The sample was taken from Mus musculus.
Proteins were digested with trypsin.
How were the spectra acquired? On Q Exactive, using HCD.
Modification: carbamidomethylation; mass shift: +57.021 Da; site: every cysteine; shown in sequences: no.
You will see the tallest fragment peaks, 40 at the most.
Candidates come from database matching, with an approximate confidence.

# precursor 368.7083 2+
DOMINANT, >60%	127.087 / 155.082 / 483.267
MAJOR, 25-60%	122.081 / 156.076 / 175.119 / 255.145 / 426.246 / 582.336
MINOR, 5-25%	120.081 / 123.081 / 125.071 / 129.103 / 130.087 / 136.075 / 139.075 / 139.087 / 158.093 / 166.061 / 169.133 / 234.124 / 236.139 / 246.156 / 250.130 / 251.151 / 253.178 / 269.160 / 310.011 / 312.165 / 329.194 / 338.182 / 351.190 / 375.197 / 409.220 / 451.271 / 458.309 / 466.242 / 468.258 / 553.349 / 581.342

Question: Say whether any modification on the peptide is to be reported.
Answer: None to report.

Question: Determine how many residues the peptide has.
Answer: Residue count: 8.

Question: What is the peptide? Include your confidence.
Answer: {"GPVGPPGR": "99%"}

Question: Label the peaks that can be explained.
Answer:
127.087 → a2
155.082 → b2
158.093 → y1-NH3
175.119 → y1
236.139 → b3-H2O
312.165 → y3-NH3
329.194 → y3
409.220 → y4-NH3
426.246 → y4
466.242 → y5-NH3
483.267 → y5
582.336 → y6

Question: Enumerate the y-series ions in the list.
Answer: y1, y3, y4, y5 and y6.

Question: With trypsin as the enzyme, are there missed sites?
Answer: The peptide contains none.

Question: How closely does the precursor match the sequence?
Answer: The mass error is -1.0 ppm, as the calculated m/z is 368.7087.

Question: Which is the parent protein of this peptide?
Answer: Collagen alpha-2(V) chain (Col5a2, Q3U962), residues 1105 to 1112; number of other genes with the same peptide: 1.